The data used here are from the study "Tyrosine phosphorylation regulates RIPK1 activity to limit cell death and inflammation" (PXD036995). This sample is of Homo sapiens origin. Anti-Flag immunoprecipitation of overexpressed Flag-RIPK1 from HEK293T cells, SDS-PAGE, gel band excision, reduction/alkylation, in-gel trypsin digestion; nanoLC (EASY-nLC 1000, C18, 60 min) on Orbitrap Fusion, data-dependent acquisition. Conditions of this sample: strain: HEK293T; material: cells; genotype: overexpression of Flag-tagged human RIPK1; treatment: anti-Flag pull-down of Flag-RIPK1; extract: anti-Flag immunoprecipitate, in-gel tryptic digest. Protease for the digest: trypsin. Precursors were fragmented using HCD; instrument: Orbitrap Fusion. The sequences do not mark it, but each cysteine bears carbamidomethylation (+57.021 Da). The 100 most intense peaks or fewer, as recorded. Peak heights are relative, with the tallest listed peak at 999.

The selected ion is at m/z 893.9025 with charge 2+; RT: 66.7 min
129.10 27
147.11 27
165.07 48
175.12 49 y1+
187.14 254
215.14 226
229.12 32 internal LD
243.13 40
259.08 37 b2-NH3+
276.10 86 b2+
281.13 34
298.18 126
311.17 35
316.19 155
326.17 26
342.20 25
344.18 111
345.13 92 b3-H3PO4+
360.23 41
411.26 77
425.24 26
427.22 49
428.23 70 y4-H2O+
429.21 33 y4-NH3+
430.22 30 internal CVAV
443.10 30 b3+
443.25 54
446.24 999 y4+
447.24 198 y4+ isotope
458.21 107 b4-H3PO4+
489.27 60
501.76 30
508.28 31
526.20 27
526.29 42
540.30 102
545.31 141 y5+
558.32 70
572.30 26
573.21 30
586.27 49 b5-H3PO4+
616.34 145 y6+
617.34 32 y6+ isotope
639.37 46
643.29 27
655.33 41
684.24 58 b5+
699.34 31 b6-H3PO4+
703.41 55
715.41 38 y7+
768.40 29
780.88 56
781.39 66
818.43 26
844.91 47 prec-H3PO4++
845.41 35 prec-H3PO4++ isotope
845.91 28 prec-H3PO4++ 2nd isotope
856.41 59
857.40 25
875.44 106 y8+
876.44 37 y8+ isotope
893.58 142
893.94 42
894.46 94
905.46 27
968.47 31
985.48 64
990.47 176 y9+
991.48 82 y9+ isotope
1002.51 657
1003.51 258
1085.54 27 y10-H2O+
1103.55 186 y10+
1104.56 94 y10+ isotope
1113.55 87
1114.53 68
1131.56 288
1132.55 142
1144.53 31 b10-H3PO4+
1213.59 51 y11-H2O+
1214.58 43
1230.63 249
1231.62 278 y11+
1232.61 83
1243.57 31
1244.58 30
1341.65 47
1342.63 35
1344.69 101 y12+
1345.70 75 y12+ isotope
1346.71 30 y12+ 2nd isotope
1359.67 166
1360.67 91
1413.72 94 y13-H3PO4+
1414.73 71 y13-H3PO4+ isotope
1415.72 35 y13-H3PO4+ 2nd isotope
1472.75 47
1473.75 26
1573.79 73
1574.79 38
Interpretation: M(ox)QS(ph)LQLDCVAVPSSR
Chance of being right: 0.99
PTMs: oxidation on M1 and phosphorylation on S3 | Monoisotopic mass: 1785.7791 Da | Organism: Homo sapiens | Neutral mass: 1785.790 Da | Order taken from the database: M1-Q2, P12-S14